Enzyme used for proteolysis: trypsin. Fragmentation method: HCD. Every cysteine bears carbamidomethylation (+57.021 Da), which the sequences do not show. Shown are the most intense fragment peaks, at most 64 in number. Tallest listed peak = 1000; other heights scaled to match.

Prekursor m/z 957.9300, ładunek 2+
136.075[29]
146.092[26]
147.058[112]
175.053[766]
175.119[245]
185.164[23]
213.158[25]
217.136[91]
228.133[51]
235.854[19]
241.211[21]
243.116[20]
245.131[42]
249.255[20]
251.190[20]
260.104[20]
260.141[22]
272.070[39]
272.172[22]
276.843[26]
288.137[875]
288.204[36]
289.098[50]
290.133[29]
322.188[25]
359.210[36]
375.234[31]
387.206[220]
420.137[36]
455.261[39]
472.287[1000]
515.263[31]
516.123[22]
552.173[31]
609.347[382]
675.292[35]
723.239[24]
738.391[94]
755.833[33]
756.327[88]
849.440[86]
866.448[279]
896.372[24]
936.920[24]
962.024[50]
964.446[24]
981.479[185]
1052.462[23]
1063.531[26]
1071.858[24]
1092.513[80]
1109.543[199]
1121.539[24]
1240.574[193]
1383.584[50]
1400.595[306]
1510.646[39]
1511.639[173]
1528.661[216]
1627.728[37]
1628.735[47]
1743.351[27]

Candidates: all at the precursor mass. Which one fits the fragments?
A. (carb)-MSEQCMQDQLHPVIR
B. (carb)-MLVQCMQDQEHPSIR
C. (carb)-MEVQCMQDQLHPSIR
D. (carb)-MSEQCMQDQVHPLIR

Option: B; peptide: (carb)-MLVQCMQDQEHPSIR. How many b and y ions match? 3 for A, 18 for B, 6 for C and 3 for D.

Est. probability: 0.90
Peak annotations:
* 472.287 = y4
* 288.137 = b2
* 175.053 = b1
* 609.347 = y5
* 1400.595 = y11
* 866.448 = y7
* 175.119 = y1
* 387.206 = b3
* 1528.661 = y12
* 1109.543 = y9
* 1240.574 = y10
* 981.479 = y8
* 1511.639 = y12-NH3
* 147.058 = a1
* 738.391 = y6
* 756.327 = y12-NH3²⁺
* 1092.513 = y9-NH3
* 228.133 = internal VQ
* 289.098 = internal QC
* 1383.584 = y11-NH3
* 1628.735 = y13 isotope
* 1510.646 = y12-H2O
* 455.261 = y4-NH3
* 1627.728 = y13
* 288.204 = y2
* 359.210 = a3
* 420.137 = internal QCM
* 675.292 = b5
* 755.833 = y12-H2O²⁺
* 515.263 = b4
* 375.234 = y3
* 213.158 = internal LV
* 964.446 = y8-NH3
* 185.164 = internal LV-CO
* 260.141 = a2
* 260.104 = internal MQ